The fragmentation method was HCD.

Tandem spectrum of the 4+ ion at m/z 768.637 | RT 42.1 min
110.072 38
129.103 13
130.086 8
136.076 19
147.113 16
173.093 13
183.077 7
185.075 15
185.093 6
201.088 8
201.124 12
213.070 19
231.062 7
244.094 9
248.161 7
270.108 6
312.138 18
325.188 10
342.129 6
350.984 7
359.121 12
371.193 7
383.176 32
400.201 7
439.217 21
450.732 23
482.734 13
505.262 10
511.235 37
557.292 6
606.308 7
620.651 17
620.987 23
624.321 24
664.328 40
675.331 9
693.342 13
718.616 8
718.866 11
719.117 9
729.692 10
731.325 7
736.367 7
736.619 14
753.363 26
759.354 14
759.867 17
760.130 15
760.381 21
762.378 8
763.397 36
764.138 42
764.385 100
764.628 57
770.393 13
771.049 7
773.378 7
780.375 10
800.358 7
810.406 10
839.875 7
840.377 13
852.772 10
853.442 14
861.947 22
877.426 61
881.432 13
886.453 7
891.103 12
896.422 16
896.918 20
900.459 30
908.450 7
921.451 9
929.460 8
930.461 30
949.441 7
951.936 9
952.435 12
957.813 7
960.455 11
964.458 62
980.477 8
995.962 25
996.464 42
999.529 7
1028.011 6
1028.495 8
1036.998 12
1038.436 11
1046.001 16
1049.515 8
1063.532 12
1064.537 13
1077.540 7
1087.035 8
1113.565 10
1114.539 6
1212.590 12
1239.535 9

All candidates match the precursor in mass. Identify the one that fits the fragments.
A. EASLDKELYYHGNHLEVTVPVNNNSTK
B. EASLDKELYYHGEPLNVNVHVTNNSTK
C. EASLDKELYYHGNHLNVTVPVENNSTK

It's B: EASLDKELYYHGEPLNVNVHVTNNSTK. Ion matches (b and y): 14 for A, 22 for B and 14 for C.

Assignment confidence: very strong, 99%
Assignments: precursor-NH3^4 (764.385) | precursor-H2O^4 (764.138) | y6 (664.328) | imm H (110.072) | y7 (763.397) | b16^2 (930.461) | y8 (900.459) | y8^2 (450.732) | y17^3 13C (620.987) | y16^2 (861.947) | imm Y (136.076) | y17^3 (620.651) | y1 (147.113) | y16-NH3^2 (853.442) | b13-H2O^2 (759.354) | y1-H2O (129.103) | a2 (173.093) | y23^3 (891.103) | b10 (1212.590) | b18^2 (1036.998) | y25^4 13C (718.866) | y22^3 (852.772) | y10 (1113.565) | int. PLN (325.188) | y25^4 13C2 (719.117) | b11^2 (675.331) | b16-H2O^2 (921.451) | b9 (1049.515) | y1-NH3 (130.086) | b18-NH3^2 (1028.495) | y25^4 (718.616) | b2 (201.088) | y9 (999.529) | b8 (886.453) | b2-H2O (183.077) | y25^3 (957.813) | b19-H2O^2 (1077.540) | y2 (248.161) | b7 (773.378) | b3-H2O (270.108) | b18-H2O^2 (1028.011) | y10^2 (557.292)